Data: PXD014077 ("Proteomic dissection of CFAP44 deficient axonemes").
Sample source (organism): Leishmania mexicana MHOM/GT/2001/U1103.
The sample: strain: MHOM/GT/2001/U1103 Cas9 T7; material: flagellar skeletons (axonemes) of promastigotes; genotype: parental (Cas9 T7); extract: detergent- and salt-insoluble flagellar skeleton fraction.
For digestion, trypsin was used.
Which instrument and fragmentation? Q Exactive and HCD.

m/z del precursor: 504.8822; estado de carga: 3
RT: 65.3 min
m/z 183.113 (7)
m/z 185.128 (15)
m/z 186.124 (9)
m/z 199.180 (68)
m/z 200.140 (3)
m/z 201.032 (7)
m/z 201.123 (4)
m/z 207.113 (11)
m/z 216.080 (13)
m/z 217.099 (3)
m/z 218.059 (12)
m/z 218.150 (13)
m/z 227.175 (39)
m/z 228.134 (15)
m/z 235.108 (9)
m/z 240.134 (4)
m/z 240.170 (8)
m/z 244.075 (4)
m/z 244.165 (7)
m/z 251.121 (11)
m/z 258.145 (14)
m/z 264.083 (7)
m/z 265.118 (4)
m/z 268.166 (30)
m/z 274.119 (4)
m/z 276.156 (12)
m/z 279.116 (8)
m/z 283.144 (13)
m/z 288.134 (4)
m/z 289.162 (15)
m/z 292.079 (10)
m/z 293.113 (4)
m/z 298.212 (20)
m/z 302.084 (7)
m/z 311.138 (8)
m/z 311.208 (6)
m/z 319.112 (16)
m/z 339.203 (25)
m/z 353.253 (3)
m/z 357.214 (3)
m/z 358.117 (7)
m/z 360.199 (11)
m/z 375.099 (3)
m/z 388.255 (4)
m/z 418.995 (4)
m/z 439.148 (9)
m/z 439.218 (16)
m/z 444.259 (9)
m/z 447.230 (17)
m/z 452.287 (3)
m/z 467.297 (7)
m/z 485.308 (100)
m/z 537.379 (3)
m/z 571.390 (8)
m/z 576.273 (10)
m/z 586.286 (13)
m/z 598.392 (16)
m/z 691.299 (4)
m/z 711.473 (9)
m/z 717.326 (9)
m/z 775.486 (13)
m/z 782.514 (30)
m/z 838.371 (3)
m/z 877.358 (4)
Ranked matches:
  GC[Carbamidomethyl]FSALC[Carbamidomethyl]MFYEK (90%)
Calculated mass: 1511.6247 Da; Backbone bonds with an ion: 6 of 11; Residues the ladder does not order: G1-C2, F3-L6, E11-K12
Marked peaks: 439.218: y3, 258.145: y2-18, 586.286: y4, 276.156: y2, 218.059: b2, 717.326: y5, 877.358: y6